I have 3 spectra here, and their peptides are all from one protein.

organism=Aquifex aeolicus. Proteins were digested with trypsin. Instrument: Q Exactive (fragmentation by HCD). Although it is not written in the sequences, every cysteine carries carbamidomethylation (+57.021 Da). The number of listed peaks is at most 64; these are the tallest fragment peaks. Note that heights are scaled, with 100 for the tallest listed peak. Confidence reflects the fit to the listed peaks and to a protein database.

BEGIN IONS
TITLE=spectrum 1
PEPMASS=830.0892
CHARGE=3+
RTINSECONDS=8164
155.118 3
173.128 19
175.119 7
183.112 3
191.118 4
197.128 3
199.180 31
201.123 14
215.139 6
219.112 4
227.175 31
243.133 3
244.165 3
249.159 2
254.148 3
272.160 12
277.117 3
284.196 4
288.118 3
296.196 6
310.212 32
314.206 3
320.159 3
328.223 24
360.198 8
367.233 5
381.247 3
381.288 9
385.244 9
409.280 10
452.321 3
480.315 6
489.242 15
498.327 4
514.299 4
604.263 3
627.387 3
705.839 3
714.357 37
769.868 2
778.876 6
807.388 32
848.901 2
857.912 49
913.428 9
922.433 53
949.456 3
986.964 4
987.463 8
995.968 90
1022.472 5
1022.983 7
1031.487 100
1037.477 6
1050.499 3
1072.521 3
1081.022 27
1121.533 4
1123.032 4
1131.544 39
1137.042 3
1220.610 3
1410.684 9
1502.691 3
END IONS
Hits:
1. LLTVAFETGEPYIFFRDEANR: 0.99
Identified fragments: {"y1": 175.119, "y3": 360.198, "y4": 489.242, "y5": 604.263, "y11++": 714.357, "y12++": 778.876, "y13++": 807.388, "y14++": 857.912, "y15++": 922.433, "y16++": 995.968, "y17++": 1031.487, "y18++": 1081.022, "y19++": 1131.544, "b2": 227.175, "b3": 328.223, "b5": 498.327, "y8-NH3": 1037.477, "y11-NH3": 1410.684, "y11-NH3++": 705.839, "y12-H2O++": 769.868, "y14-H2O++": 848.901, "y15-H2O++": 913.428, "y16-H2O++": 986.964, "y16-NH3++": 987.463, "y17-H2O++": 1022.472, "y19-NH3++": 1123.032, "b3-H2O": 310.212, "b4-H2O": 409.280, "b5-H2O": 480.315, "b6-H2O": 627.387, "a2": 199.180, "TV-CO internal": 173.128, "TV-H2O internal": 183.112, "AF-CO internal": 191.118, "LT-H2O internal": 197.128, "TV internal": 201.123, "LT internal": 215.139, "AF internal": 219.112, "TVA-H2O internal": 254.148, "TVA internal": 272.160, "FE internal": 277.117, "ETG internal": 288.118, "LTV-H2O internal": 296.196, "LTV internal": 314.206, "LTVA internal": 385.244}

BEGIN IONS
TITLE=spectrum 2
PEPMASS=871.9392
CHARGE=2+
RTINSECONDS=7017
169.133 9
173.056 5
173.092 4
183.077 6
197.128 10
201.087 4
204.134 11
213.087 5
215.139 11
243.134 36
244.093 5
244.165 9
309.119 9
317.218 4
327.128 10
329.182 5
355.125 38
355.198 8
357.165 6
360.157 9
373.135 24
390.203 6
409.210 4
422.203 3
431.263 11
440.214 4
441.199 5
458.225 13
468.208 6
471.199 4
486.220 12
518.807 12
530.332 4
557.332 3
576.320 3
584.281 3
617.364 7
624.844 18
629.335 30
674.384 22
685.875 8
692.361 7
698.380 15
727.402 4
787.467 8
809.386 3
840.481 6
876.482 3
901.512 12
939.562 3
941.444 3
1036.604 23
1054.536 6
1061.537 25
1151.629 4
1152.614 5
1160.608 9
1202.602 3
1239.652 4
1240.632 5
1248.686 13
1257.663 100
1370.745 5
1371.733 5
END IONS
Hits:
1. EAGDLPVCNLGSVNLGK: 0.99
Identified fragments: {"y2": 204.134, "y3": 317.218, "y4": 431.263, "y5": 530.332, "y6": 617.364, "y7": 674.384, "y8": 787.467, "y9": 901.512, "y10": 1061.537, "y11": 1160.608, "y12": 1257.663, "y12++": 629.335, "y13": 1370.745, "y13++": 685.875, "b2": 201.087, "b4": 373.135, "b5": 486.220, "y12-H2O": 1239.652, "y12-NH3": 1240.632, "b2-H2O": 183.077, "b4-H2O": 355.125, "b5-H2O": 468.208, "a2": 173.092, "a5": 458.225, "PV-CO internal": 169.133, "GD internal": 173.056, "PV internal": 197.128, "AGD internal": 244.093, "PVCN internal": 471.199}

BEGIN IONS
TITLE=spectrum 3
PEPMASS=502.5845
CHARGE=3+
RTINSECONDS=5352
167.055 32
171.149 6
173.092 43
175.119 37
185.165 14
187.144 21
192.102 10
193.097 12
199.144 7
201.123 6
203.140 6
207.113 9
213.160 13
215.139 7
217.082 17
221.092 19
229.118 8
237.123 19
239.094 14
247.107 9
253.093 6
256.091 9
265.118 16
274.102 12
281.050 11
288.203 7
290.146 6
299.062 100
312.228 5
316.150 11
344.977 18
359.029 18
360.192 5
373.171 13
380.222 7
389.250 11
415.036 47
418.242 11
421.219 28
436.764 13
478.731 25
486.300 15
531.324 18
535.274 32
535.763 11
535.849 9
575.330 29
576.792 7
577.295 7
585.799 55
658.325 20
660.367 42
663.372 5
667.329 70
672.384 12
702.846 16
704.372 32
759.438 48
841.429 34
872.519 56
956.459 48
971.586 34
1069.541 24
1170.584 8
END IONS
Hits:
1. TAYTIDHEWTIR: 0.99
Identified fragments: {"y1": 175.119, "y2": 288.203, "y3": 389.250, "y4": 575.330, "y5": 704.372, "y6": 841.429, "y6++": 421.219, "y7": 956.459, "y7++": 478.731, "y8": 1069.541, "y8++": 535.274, "y9": 1170.584, "y9++": 585.799, "y10++": 667.329, "y11++": 702.846, "b2": 173.092, "y9-H2O++": 576.792, "y10-H2O++": 658.325, "TI-CO internal": 187.144, "ID-CO internal": 201.123, "TI internal": 215.139, "ID internal": 229.118, "YT-CO internal": 237.123, "YT-H2O internal": 247.107, "DH internal": 253.093, "YT internal": 265.118, "y9-H2O++ isotope": 577.295}
Another precursor seems to contribute: YGSEVVLVEIKDR, charge 3, m/z 502.94; its peaks: b2 221.092, y2 290.146, y3 418.242, y4 531.324, y5 660.367, y6 759.438, y7 872.519, y8 971.586

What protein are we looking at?
Ribonucleoside-diphosphate reductase subunit alpha (nrdA, O66503).

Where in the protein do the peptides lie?
LLTVAFETGEPYIFFRDEANR (449-469), EAGDLPVCNLGSVNLGK (514-530), TAYTIDHEWTIR (727-738).

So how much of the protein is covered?
Out of 801 residues, 50; that is 6%.